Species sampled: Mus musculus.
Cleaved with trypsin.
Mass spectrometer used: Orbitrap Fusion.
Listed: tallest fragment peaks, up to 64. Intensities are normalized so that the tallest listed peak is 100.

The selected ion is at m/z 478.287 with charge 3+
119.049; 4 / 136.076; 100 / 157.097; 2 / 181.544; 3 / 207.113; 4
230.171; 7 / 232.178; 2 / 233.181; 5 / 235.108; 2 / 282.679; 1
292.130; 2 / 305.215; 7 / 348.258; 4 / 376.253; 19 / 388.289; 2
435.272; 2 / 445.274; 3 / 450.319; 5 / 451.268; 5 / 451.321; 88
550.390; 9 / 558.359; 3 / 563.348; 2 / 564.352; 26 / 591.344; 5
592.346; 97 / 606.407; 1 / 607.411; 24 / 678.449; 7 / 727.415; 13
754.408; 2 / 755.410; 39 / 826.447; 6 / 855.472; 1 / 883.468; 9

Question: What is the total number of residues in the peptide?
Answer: Residues: 8.

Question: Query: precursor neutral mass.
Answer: With 1.00728 as the proton mass, (m/z − 1.00728) × 3 = 1431.839 Da.

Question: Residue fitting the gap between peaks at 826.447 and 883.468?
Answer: The peaks are 57.021 apart, matching glycine (G) with residue mass 57.021.

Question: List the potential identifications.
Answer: (tmtpro)-ACLYAGVK(tmtpro)
Estimated probability: 99%

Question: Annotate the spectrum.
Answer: 136.076: Imm-Y | 157.097: internal-GV | 207.113: internal-YA-CO | 235.108: internal-YA | 292.130: internal-YAG | 305.215: cleaved tag | 348.258: a(1) | 376.253: b(1) | 451.268: a(2) | 451.321: y(1) | 550.390: y(2) | 564.352: a(3) | 592.346: b(3) | 607.411: y(3) | 678.449: y(4) | 727.415: a(4) | 755.410: b(4) | 826.447: b(5) | 855.472: a(6) | 883.468: b(6)